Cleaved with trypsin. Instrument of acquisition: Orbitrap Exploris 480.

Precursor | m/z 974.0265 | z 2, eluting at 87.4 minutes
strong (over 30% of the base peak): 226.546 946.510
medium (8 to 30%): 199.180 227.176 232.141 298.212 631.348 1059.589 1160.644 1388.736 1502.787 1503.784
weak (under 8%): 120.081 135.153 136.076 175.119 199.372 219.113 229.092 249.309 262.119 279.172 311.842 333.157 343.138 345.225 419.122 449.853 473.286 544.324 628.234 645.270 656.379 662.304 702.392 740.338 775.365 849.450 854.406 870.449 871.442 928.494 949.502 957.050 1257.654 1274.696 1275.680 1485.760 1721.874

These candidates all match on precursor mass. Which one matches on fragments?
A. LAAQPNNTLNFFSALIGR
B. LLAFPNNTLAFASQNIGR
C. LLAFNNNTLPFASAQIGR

Best fit: C

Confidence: firm, 99%
Assigned peaks:
120.081,imm. F
175.119,y1
199.180,a2
219.113,internal-AF
227.176,b2
229.092,internal-NN
232.141,y2
262.119,internal-FN
298.212,b3
333.157,internal-AFN
343.138,internal-NNN
345.225,y3
473.286,y4
544.324,y5
631.348,y6
702.392,y7
849.450,y8
870.449,b8-H2O
871.442,b8-NH3
928.494,y9-H2O
946.510,y9
1059.589,y10
1160.644,y11
1257.654,y12-NH3
1274.696,y12
1388.736,y13
1485.760,y14-NH3
1502.787,y14
1503.784,y14+i